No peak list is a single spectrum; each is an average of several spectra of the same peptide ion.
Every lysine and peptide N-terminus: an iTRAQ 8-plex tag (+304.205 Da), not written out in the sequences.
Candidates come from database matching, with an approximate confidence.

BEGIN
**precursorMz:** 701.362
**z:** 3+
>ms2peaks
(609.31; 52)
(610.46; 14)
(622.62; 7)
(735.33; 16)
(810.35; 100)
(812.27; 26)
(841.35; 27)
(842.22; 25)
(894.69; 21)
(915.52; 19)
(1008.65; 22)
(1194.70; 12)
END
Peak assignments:
609.31 y5
810.35 y8
894.69 b5
841.35 b13++
735.33 y7-H2O
610.46 y5 M+1
Putative IDs:
- IIAEYIWVGGSGMDMR (about even)

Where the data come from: Material from Arabidopsis thaliana was analysed. Precursor fragmentation: CID. The fragment scans are low resolution (about ±0.5 m/z).